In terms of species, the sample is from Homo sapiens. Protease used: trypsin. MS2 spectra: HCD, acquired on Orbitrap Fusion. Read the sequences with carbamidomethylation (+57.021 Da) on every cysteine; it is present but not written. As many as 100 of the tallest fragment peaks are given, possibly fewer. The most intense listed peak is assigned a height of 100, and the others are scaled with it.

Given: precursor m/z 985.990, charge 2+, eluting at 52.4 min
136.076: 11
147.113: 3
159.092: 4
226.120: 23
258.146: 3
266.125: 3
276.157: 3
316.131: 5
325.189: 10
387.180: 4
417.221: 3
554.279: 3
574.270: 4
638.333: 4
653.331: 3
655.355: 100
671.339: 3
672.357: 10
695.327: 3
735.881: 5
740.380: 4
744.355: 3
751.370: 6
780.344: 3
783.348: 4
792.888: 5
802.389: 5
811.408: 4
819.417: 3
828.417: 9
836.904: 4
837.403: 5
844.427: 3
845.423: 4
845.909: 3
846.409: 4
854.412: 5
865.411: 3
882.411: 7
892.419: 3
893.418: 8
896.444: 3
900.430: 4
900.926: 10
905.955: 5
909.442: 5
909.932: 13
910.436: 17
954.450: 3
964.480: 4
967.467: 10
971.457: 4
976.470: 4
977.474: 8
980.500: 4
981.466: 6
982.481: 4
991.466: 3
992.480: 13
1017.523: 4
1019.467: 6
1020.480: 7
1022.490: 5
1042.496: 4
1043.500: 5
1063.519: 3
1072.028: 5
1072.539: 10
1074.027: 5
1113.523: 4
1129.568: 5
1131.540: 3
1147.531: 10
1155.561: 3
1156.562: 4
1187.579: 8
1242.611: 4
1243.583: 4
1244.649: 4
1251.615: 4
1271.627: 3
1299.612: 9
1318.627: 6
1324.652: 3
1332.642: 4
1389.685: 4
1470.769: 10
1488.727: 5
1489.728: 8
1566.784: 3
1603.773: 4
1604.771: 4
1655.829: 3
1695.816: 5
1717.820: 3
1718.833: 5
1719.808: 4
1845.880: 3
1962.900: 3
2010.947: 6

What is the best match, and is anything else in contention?
WEANPEARPTFPGIEEK
Estimated confidence: 0.99

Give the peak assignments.
147.113 -> y1; 159.092 -> W immonium; 258.146 -> y2-H2O; 276.157 -> y2; 316.131 -> b2; 387.180 -> y3-H2O; 672.357 -> y6; 735.881 -> y13++; 780.344 -> b7-H2O; 802.389 -> y7-NH3; 819.417 -> y7; 828.417 -> y15++; 954.450 -> b8; 977.474 -> parent-NH3++; 1017.523 -> y9; 1244.649 -> y11; 1299.612 -> b11; 1470.769 -> y13; 1566.784 -> b14; 1655.829 -> y15; 1695.816 -> b15